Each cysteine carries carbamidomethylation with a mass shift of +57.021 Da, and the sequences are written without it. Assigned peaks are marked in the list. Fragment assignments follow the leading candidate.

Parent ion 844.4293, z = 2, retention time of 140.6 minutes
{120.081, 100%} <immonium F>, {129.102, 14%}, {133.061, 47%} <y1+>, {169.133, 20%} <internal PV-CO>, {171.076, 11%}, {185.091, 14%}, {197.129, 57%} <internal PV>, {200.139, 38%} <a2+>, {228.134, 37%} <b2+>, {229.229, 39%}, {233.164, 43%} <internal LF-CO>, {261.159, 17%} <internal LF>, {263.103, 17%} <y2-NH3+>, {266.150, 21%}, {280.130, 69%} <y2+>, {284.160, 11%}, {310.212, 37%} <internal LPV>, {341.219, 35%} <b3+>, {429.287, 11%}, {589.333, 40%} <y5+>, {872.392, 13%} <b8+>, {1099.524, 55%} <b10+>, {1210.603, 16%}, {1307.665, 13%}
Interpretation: NLLASEEDNLPVLFN
How sure: 90%
Other possibilities: none found
Modified residues: none | Formula: C75H118N18O26 | Matched intensity: 81% | Cleavages seen: 6 of 14 | Measured neutral mass: 1686.844 Da | Residues the ladder does not order: N1-L2, A4-D8, N9-L10, P11-L13

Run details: organism=Caenorhabditis elegans. Young adult worms sonicated in PTS buffer; biotinylated proteins enriched on streptavidin agarose; reduced, alkylated, trypsin digested, detergent removed, C18 desalted. Sample details: material: whole animals, neuronal proteins labelled by TurboID; genotype: pkc-1(nj3) loss of function; pan-neuronal TurboID; time: young adult; extract: streptavidin-enriched proteins, total peptides. Proteins were proteolysed with trypsin. Spectra from Q Exactive HF, fragmentation method HCD.